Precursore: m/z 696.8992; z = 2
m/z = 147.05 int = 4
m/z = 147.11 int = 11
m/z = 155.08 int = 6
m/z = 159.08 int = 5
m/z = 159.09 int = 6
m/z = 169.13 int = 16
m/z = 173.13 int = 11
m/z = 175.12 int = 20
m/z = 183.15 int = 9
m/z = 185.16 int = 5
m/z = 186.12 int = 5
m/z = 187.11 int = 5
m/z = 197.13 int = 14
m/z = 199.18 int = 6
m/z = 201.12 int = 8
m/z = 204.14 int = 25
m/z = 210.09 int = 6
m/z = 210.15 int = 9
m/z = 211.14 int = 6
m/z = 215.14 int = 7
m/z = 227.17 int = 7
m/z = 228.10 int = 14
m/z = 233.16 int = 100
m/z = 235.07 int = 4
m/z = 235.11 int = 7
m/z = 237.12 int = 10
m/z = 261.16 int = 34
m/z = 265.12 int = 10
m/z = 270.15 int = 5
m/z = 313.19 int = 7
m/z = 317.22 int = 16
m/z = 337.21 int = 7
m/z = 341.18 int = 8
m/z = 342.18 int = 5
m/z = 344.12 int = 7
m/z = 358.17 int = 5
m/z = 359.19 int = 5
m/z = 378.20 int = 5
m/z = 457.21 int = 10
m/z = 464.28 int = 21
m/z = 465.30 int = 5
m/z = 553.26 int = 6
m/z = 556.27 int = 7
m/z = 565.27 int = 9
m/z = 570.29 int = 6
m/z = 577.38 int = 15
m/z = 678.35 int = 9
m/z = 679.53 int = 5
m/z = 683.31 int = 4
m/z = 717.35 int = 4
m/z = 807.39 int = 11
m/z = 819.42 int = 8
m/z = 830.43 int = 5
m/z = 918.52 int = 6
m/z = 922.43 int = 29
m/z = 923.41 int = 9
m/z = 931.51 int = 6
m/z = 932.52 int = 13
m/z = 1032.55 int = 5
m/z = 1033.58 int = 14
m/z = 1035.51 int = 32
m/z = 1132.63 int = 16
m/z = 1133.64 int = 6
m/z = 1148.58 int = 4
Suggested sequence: FIVDNNILFLGK - almost certain, 99%
Modified residues: none | Error: +1.8 ppm | Cleavages seen: 8 of 11 | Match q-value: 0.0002 | Precursor neutral mass: 1391.784 Da | Specificity: one end was not made by the enzyme
Fragment matches: y1 = 147.11; y2-H2O = 186.12; y2-NH3 = 187.11; y2 = 204.14; a2 = 233.16; b2 = 261.16; y3 = 317.22; y6-NH3++ = 337.21; int. NNI = 342.18; int. DNN = 344.12; int. DNNI = 457.21; y4 = 464.28; y5 = 577.38; y8 = 918.52; y9 = 1033.58; y10 = 1132.63

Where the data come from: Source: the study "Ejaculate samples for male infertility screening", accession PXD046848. Species sampled: Homo sapiens. Proteolytic enzyme: trypsin. Spectra were acquired on Q Exactive HF.